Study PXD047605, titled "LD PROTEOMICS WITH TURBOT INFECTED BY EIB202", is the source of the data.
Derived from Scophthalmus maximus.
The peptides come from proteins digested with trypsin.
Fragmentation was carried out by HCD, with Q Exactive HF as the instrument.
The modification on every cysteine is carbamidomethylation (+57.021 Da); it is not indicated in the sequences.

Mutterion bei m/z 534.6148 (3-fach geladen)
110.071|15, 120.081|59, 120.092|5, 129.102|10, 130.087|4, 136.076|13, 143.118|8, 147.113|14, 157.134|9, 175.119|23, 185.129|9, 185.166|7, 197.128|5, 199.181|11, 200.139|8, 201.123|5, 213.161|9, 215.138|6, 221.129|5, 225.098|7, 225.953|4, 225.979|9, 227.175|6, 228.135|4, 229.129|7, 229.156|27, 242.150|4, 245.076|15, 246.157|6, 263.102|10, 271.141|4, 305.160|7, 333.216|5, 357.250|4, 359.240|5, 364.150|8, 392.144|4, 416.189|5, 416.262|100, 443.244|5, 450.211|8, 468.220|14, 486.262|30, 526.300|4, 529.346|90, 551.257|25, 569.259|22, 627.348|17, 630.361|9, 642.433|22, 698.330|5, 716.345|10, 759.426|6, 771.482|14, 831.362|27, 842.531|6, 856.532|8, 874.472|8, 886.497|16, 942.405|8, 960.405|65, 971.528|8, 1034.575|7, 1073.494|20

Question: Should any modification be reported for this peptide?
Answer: No.

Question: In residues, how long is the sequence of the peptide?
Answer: 15 residues long.

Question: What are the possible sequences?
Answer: HSGSVTFDEILGIAR - firm, 99%

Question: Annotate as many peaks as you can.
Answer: 110.071 is imm(H), 120.081 is imm(F), 157.134 is internal IA-CO, 175.119 is y1, 185.129 is internal IA, 199.181 is internal IL-CO, 201.123 is internal VT, 225.098 is b2, 227.175 is internal IL, 229.129 is y2-NH3, 242.150 is internal GIA, 245.076 is internal DE, 246.157 is y2, 263.102 is internal FD, 359.240 is y3, 364.150 is internal TFD, 392.144 is internal FDE, 416.189 is b8++, 416.262 is y4, 450.211 is b5-H2O, 468.220 is b5, 529.346 is y5, 551.257 is b6-H2O, 569.259 is b6, 642.433 is y6, 698.330 is b7-H2O, 716.345 is b7, 771.482 is y7, 831.362 is b8, 886.497 is y8, 942.405 is b9-H2O, 960.405 is b9, 1073.494 is b10

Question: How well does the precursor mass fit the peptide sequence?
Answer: The theoretical value, m/z 534.6142, yields a relative error of +1.0 ppm.

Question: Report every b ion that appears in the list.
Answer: b2, b5, b6, b7, b8, b9 and b10.

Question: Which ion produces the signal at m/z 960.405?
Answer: m/z 960.405 corresponds to b9, i.e. the first 9 residues (HSGSVTFDE), charge 1+.

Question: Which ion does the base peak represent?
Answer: What appears at m/z 416.262 is y4, namely the last 4 residues (GIAR), charge 1+.